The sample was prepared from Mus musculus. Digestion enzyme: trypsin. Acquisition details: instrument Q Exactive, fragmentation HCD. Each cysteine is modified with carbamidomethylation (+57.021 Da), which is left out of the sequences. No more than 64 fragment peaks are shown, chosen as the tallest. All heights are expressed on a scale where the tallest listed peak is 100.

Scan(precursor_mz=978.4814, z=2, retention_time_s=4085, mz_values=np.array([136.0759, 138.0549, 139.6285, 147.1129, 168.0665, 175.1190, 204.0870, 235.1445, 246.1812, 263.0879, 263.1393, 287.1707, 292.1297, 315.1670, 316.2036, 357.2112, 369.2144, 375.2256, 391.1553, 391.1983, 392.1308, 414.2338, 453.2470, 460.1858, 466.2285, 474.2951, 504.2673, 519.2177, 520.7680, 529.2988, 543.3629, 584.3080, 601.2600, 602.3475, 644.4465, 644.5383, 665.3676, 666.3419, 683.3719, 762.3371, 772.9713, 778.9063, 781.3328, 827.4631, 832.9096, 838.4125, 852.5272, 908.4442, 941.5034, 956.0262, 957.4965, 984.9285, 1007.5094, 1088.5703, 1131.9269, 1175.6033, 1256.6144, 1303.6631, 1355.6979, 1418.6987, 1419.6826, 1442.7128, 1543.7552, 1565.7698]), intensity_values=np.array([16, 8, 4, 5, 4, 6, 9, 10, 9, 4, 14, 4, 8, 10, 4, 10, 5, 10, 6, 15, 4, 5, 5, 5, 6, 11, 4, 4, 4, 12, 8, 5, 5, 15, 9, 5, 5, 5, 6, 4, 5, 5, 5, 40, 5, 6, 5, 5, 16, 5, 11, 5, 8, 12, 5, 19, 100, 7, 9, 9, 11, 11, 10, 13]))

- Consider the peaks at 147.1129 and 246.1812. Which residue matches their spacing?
  The gap is 99.0683, which matches valine (V), residue mass 99.0684.

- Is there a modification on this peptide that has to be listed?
  No reportable modification.

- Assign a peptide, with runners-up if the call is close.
  VYQFDQSFNPQGAVEVK
Estimated probability: 0.99

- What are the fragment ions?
  * 147.1129 = y(1) +K
* 246.1812 = y(2) +V
* 375.2256 = y(3) +E
* 474.2951 = y(4) +V
* 602.3475 = y(6) +GA
* 827.4631 = y(8) +PQ
* 414.2338 = y(8)++
* 941.5034 = y(9) +N
* 1088.5703 = y(10) +F
* 1175.6033 = y(11) +S
* 1303.6631 = y(12) +Q
* 1418.6987 = y(13) +D
* 1565.7698 = y(14) +F
* 263.1393 = b(2) +VY
* 391.1983 = b(3) +Q
* 357.2112 = y(3)-H2O
* 838.4125 = y(15)-H2O++
* 235.1445 = a(2)
* 453.2470 = int(PQGAV)
* 519.2177 = int(QFDQ)
* 136.0759 = Y immonium

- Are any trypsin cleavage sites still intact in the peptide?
  No missed cleavages.

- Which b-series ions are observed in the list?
  b2 and b3.